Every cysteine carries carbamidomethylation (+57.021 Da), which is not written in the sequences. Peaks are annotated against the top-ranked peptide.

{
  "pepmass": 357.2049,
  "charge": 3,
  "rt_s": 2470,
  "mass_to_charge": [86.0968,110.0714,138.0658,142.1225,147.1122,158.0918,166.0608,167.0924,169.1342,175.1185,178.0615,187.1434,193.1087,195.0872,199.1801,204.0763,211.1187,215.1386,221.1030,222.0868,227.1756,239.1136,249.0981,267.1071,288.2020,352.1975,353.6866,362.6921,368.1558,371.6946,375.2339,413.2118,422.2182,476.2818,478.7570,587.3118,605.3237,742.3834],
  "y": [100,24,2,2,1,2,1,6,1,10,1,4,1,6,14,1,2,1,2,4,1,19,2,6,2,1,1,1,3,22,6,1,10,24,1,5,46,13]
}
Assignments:
ion	m/z
immonium L/I	86.0968
immonium H	110.0714
y1-NH3	158.0918
y1	175.1185
int. LT-CO	187.1434
a2	199.1801
int. TH-CO	211.1187
int. LT	215.1386
int. TH-H2O	221.1030
b2	227.1756
int. TH	239.1136
int. HE-H2O	249.0981
int. HE	267.1071
y2	288.2020
int. LTH	352.1975
y6-H2O++	362.6921
int. THE	368.1558
y6++	371.6946
y3	375.2339
y7-H2O++	413.2118
y7++	422.2182
y4	476.2818
y8++	478.7570
y5-H2O	587.3118
y5	605.3237
y6	742.3834
Likeliest peptide: LLTHETSIR
ID confidence: very high, 99%
Formula: C46H80N14O15; Mass error: +0.1 ppm; Matched intensity: 92%; Bond coverage: 8 of 8; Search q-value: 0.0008; Termini: one end was not made by the enzyme

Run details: The protein sample was treated with trypsin for digestion. Instrument of acquisition: Q Exactive Plus.